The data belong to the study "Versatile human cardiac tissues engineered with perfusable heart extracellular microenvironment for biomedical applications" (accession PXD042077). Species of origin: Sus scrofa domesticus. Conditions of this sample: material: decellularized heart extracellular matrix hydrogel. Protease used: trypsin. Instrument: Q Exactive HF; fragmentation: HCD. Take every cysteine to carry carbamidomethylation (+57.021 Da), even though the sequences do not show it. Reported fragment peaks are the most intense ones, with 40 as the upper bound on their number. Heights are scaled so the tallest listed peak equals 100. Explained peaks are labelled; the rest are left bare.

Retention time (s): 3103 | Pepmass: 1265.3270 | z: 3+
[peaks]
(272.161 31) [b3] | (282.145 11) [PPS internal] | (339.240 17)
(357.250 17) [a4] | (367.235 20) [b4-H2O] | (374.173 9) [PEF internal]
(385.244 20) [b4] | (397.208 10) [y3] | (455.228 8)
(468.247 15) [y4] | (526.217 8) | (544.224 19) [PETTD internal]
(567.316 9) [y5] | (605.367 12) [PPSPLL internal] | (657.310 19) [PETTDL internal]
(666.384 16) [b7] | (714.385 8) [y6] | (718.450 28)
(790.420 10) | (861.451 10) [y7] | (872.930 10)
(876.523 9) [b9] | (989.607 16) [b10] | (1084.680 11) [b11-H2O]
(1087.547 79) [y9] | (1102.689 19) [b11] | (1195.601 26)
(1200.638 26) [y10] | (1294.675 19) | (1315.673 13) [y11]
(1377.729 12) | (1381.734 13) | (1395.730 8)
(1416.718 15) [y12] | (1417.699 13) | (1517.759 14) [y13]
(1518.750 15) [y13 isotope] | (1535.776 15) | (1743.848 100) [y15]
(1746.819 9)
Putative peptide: LGTLPPSPLLLSM[Oxidation]NEVTASLPETTDLPEFFVASYK (confident, 99%)
Modifications: oxidation on M13; Molecular formula: C174H273N37O55S; Precursor error: +4.4 ppm; Protein: Tubulointerstitial nephritis antigen (TINAG, A0A8D1ZMV5); Location: 192-226; Precursor neutral mass: 3792.959 Da; Order not fixed by the main ion series: L1-T3, P5-S7, P8-L9, S12-L20, P21-E22, P27-E28, S33-K35